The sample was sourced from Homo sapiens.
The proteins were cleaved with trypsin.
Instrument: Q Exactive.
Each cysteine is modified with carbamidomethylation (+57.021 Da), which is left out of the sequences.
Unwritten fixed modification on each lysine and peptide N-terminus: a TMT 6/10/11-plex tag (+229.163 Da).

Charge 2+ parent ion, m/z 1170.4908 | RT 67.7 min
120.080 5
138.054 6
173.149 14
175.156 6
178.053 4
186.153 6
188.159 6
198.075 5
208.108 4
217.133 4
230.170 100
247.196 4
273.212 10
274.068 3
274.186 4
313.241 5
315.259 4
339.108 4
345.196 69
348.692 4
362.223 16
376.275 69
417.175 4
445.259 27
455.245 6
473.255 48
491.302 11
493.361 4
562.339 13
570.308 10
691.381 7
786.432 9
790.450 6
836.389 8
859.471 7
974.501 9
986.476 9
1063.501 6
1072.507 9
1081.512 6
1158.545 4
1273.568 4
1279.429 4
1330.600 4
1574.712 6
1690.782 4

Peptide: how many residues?
It contains 16 residues.

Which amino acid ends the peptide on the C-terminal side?
Residue: lysine (K).

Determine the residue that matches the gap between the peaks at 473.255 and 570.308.
The gap amounts to 97.053; the matching residue is proline (P) at residue mass 97.053.

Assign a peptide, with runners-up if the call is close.
DQPPFGDS(+79.97)DDS(+79.97)VEADK, 0.99

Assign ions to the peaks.
y1 at 376.28 | y2 at 491.30 | y3 at 562.34 | y4 at 691.38 | y5 at 790.45 | b1 at 345.20 | b2 at 473.26 | b3 at 570.31 | b7 at 986.48 | y6-H3PO4 at 859.47 | y7-H3PO4 at 974.50 | b2-H2O at 455.25 | a2 at 445.26 | internal PFGD at 417.18 | imm(F) at 120.08 | cleaved tag at 230.17

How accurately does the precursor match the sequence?
Referenced to the computed m/z of 1170.4897, the error is +0.9 ppm.